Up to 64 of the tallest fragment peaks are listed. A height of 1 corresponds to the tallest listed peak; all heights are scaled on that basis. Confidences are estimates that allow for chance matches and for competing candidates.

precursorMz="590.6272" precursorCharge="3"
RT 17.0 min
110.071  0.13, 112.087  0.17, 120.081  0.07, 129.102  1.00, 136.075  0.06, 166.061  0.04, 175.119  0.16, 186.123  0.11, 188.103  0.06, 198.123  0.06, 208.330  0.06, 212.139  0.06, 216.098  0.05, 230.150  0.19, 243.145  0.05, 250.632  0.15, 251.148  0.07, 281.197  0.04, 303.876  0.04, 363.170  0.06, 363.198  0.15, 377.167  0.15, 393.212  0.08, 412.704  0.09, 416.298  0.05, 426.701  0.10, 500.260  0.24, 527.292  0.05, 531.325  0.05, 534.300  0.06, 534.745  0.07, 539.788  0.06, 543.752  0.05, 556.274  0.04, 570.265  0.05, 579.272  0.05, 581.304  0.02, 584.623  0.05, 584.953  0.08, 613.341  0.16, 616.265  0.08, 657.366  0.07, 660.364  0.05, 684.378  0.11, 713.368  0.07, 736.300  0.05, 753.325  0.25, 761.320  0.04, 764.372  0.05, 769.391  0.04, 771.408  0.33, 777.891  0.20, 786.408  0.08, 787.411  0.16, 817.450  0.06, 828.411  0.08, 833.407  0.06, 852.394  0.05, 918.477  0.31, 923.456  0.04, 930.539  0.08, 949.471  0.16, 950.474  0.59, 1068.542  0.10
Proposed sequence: NTEDRHVFSAIHSTR [confident]
Modifications: none
Backbone bonds with an ion: 12 of 14
Measured neutral mass: 1768.860 Da
Ions assigned:
110.071  0.13 <Imm-H>, 112.087  0.17 <Imm-R-NH3>, 120.081  0.07 <Imm-F>, 129.102  1.00 <unknown>, 136.075  0.06 <unknown>, 166.061  0.04 <unknown>, 175.119  0.16 <y1+>, 186.123  0.11 <unknown>, 188.103  0.06 <a2+>, 198.123  0.06 <unknown>, 208.330  0.06 <unknown>, 212.139  0.06 <unknown>, 216.098  0.05 <b2+>, 230.150  0.19 <unknown>, 243.145  0.05 <unknown>, 250.632  0.15 <y4++>, 251.148  0.07 <internal IH>, 281.197  0.04 <unknown>, 303.876  0.04 <unknown>, 363.170  0.06 <unknown>, 363.198  0.15 <y3+>, 377.167  0.15 <b6++>, 393.212  0.08 <unknown>, 412.704  0.09 <unknown>, 416.298  0.05 <unknown>, 426.701  0.10 <b7++>, 500.260  0.24 <y4+>, 527.292  0.05 <unknown>, 531.325  0.05 <unknown>, 534.300  0.06 <unknown>, 534.745  0.07 <b9-H2O++>, 539.788  0.06 <unknown>, 543.752  0.05 <b9++>, 556.274  0.04 <unknown>, 570.265  0.05 <b10-H2O++>, 579.272  0.05 <b10++>, 581.304  0.02 <unknown>, 584.623  0.05 <parent-H2O+++>, 584.953  0.08 <parent-NH3+++>, 613.341  0.16 <y5+>, 616.265  0.08 <b5+>, 657.366  0.07 <unknown>, 660.364  0.05 <unknown>, 684.378  0.11 <y6+>, 713.368  0.07 <y12++>, 736.300  0.05 <b6-NH3+>, 753.325  0.25 <b6+>, 761.320  0.04 <unknown>, 764.372  0.05 <unknown>, 769.391  0.04 <unknown>, 771.408  0.33 <y7+>, 777.891  0.20 <y13++>, 786.408  0.08 <unknown>, 787.411  0.16 <unknown>, 817.450  0.06 <unknown>, 828.411  0.08 <y14++>, 833.407  0.06 <unknown>, 852.394  0.05 <b7+>, 918.477  0.31 <y8+>, 923.456  0.04 <unknown>, 930.539  0.08 <unknown>, 949.471  0.16 <unknown>, 950.474  0.59 <unknown>, 1068.542  0.10 <unknown>

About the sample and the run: Biological source: Homo sapiens. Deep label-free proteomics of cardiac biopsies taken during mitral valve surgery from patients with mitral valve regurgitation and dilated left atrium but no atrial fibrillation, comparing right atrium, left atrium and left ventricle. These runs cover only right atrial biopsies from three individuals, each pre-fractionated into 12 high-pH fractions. Sample details: material: right atrium biopsy; clinical group: mitral valve regurgitation; fraction: 12. Proteins were digested with trypsin. How were the spectra acquired? On Q Exactive, using HCD.